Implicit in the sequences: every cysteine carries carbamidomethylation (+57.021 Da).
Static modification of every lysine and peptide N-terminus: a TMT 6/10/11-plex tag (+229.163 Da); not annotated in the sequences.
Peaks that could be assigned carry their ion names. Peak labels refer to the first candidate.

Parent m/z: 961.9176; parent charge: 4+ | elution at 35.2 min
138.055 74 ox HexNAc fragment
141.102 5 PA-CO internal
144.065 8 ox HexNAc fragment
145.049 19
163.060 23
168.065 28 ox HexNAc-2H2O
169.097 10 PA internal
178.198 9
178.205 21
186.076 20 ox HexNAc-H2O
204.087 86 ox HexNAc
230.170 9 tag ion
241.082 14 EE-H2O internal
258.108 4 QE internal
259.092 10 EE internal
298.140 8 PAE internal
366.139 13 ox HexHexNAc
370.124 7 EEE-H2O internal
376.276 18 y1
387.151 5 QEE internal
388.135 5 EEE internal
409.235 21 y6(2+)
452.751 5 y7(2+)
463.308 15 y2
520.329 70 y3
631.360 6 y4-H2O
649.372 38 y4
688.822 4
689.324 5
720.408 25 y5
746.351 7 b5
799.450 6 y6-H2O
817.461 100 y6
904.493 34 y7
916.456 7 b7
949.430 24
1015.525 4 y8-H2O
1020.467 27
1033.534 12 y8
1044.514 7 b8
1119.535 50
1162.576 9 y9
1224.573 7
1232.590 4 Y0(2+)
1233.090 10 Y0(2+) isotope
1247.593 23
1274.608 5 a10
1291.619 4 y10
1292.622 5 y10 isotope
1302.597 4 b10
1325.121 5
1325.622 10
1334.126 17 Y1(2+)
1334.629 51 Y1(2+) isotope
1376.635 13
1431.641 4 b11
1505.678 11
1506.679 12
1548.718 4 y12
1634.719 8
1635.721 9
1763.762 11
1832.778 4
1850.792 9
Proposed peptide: EN[+1378.4757]GTDAVQEEEESPAEGSK selected as M+2
Est. probability: 0.90
Modifications: an N-glycan of composition HexNAc2Hex6 on N2; Chemical formula: C147[13C]8H250N26[15N]2O83; Explained intensity: 72%; Cleavages seen: 13 of 18; Protein: Hypoxia up-regulated protein 1 (Hyou1, Q9JKR6); Protein positions: 595-613; Organism: Mus musculus; Order taken from the database: E1-D5, A6-V7

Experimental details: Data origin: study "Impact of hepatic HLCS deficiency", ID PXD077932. The sample derives from Mus musculus. Conditions of this sample: run type: fraction series; material: liver; genotype: Hlcs floxed; time: 24 h fasted; tmt mix: eGFP-injected control and iCre-injected Hlcs liver knockout; fraction: 22. Proteins were subjected to digestion with trypsin. Data were collected with HCD fragmentation on Orbitrap Fusion Lumos.